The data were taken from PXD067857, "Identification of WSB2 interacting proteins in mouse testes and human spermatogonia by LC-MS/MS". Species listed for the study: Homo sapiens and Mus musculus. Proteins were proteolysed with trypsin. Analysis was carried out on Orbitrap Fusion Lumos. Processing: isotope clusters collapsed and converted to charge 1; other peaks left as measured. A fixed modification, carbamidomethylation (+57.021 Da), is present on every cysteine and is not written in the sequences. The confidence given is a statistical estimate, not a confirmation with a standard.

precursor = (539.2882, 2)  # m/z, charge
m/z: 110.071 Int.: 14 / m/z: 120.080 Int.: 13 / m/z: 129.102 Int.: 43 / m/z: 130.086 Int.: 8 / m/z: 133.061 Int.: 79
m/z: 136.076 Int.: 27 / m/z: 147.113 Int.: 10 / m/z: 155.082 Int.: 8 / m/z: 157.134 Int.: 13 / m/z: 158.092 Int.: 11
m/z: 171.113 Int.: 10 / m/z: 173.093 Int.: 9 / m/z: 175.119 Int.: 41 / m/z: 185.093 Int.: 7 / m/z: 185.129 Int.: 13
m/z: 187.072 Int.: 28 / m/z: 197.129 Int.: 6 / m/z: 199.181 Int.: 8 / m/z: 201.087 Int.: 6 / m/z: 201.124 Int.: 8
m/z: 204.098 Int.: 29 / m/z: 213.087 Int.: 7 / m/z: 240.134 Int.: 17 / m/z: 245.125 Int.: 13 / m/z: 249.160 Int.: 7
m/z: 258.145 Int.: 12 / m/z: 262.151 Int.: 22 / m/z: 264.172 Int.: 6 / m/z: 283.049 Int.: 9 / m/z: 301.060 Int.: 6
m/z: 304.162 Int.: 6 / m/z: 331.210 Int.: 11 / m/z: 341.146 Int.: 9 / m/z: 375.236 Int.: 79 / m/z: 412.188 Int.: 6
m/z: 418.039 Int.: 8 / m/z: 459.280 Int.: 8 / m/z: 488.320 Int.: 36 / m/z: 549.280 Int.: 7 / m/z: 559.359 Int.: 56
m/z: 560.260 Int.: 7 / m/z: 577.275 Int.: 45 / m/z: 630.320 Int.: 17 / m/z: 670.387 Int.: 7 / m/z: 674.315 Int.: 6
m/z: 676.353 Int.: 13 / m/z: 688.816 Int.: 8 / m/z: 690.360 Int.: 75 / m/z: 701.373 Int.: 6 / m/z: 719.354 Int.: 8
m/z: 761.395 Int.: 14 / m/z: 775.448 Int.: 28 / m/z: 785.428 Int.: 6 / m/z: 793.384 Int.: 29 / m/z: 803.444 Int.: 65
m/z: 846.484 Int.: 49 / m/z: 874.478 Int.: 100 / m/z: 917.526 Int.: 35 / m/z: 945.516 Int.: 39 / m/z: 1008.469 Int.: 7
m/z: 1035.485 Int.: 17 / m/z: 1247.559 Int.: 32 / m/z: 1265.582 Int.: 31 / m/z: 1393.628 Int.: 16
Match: QRYEILAAN
Match confidence: 98%
Not ruled out: none
Theoretical neutral mass: 1076.5615 Da
Error: +0.4 ppm
Annotated peaks: 133.061 y1, 204.098 y2, 577.275 b4, 690.360 b5, 803.444 b6, 874.478 b7, 945.516 b8, 187.072 y2-NH3, 785.428 b6-H2O, 549.280 a4, 775.448 a6, 846.484 a7, 917.526 a8, 136.076 imm Y